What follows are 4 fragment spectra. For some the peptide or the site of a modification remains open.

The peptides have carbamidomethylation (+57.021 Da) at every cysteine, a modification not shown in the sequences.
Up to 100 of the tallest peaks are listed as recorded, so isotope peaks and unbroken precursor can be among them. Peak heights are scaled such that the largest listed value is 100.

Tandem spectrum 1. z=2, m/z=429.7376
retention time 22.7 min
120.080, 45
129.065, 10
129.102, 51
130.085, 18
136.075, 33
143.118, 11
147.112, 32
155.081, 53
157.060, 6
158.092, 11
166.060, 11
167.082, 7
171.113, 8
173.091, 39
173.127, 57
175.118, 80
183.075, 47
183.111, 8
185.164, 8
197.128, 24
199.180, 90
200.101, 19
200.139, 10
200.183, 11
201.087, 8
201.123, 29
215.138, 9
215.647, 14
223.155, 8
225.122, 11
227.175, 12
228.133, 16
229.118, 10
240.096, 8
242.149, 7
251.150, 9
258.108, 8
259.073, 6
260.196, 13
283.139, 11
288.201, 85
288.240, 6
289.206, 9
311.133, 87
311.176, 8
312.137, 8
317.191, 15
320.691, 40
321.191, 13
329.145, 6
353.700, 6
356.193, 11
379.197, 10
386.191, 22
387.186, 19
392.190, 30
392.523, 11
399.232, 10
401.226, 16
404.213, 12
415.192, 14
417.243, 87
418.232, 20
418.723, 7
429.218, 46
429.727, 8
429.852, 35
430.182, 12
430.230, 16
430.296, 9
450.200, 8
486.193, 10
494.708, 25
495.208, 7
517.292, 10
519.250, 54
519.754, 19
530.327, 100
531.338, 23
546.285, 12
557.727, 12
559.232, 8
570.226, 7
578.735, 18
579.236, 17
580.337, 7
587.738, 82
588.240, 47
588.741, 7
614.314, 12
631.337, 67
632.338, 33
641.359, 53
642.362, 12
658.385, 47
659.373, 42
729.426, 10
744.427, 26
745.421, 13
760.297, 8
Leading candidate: EAQLELR
Conf.: probable
PTMs: none; Precursor neutral mass: 857.461 Da
Fragment ions: 175.118 y1 | 288.201 y2 | 417.243 y3 | 530.327 y4 | 658.385 y5 | 729.426 y6 | 201.087 b2 | 329.145 b3 | 158.092 y1-NH3 | 399.232 y3-H2O | 641.359 y5-NH3 | 320.691 y5-H2O++ | 183.075 b2-H2O | 311.133 b3-H2O | 173.091 a2 | 289.206 y2 13C | 312.137 b3-H2O 13C | 321.191 y5-H2O++ 13C | 642.362 y5-NH3 13C

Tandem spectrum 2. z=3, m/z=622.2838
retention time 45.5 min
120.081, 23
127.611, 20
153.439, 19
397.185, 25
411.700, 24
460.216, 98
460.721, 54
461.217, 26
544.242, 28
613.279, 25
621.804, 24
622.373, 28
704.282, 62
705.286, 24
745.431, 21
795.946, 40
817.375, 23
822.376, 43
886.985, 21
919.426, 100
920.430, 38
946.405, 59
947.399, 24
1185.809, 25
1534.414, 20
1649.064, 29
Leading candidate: no confident match
Precursor neutral mass: 1863.830 Da

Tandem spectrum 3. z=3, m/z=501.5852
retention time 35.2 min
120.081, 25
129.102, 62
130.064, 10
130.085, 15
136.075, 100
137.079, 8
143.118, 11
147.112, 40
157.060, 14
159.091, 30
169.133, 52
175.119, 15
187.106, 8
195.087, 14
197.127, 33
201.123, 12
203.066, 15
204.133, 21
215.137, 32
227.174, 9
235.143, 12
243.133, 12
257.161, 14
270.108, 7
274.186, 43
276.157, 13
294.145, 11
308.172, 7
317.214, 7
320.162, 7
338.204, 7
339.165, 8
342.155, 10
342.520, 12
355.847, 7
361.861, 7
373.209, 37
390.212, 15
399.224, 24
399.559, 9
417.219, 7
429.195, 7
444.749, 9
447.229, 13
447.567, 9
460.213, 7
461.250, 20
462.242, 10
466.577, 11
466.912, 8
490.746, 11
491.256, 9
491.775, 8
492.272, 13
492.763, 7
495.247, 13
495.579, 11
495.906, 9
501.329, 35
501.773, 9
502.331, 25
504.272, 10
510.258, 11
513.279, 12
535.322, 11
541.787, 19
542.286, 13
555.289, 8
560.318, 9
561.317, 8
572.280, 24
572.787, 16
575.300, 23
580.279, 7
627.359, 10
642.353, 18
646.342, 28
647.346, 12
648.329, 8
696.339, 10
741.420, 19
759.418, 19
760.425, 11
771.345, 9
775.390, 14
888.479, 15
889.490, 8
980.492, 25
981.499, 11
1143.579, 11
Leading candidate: no confident match
Precursor neutral mass: 1501.734 Da

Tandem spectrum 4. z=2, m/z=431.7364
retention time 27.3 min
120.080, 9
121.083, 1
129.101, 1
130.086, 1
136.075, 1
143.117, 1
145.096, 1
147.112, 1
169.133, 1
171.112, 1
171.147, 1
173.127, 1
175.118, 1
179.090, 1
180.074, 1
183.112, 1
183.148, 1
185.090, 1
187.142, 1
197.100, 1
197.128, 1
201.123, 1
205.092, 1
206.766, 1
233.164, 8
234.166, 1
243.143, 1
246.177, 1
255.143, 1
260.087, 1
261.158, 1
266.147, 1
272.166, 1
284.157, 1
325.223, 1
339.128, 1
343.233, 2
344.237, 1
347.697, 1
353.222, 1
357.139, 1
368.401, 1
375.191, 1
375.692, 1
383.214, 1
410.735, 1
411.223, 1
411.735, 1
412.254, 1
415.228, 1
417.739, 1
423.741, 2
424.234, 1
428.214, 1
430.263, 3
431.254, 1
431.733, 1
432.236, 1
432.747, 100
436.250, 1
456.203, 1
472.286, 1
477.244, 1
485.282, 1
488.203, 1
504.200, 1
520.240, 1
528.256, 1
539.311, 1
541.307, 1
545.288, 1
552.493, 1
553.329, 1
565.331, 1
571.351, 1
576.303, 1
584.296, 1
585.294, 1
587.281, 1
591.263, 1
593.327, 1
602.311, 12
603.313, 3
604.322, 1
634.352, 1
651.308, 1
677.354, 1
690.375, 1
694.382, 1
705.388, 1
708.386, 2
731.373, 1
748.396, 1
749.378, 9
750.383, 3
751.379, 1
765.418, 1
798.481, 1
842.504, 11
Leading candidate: LFGDSPVK
Conf.: probable
PTMs: none; Precursor neutral mass: 861.458 Da
Fragment ions: 147.112 y1 | 246.177 y2 | 343.233 y3 | 545.288 y5 | 602.311 y6 | 749.378 y7 | 375.191 y7++ | 261.158 b2 | 520.240 b5 | 129.101 y1-H2O | 130.086 y1-NH3 | 325.223 y3-H2O | 412.254 y4-H2O | 528.256 y5-NH3 | 584.296 y6-H2O | 731.373 y7-H2O | 243.143 b2-H2O | 233.164 a2 | 431.733 precursor++ | 169.133 internal PV-CO | 185.090 internal SP | 197.128 internal PV | 260.087 internal GDS | 266.147 internal SPV-H2O | 284.157 internal SPV | 357.139 internal GDSP | 120.080 imm. F | 121.083 imm. F 13C | 234.166 a2 13C | 344.237 y3 13C | 375.692 y7++ 13C | 585.294 y6-H2O 13C | 603.313 y6 13C | 604.322 y6 13C2 | 750.383 y7 13C

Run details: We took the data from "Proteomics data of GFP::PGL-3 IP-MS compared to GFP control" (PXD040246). The sample was taken from Caenorhabditis elegans. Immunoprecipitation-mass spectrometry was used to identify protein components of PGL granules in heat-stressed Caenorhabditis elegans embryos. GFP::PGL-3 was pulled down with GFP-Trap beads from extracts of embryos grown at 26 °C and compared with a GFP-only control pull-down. Sample conditions: material: embryos; treatment: heat stress (26 °C); extract: GFP-Trap immunoprecipitation. Digest: trypsin. Precursors were fragmented using HCD; instrument: Orbitrap Exploris 480.